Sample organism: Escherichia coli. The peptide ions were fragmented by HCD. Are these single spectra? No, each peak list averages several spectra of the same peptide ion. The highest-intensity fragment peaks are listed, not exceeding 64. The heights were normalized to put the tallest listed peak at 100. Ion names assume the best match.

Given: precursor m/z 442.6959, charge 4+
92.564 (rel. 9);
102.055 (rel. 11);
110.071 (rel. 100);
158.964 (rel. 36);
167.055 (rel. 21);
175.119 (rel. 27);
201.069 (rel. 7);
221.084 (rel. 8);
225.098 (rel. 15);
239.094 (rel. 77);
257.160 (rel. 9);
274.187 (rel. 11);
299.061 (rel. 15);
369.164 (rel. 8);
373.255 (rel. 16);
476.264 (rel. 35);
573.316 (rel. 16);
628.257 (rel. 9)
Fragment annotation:
ion	m/z
y1 +R	175.119
y2 +V	274.187
y3 +V	373.255
y4 +C	476.264
y5 +P	573.316
b2 +HS	225.098
b5 +HEH	628.257
y2-NH3	257.160
int PC	201.069
E immonium	102.055
H immonium	110.071
Best candidate: HSHEHHADDEPCVVR
How sure: 99%
Chemical formula: C72H106N26O25S | Calculated mass: 1766.7543 Da | Bond coverage: 7 of 14 | Protein match: Glutamate--tRNA ligase (gltX, P04805) | Protein's organism: Escherichia coli | Order taken from the database: H1-S2, H3-H5, H6-E10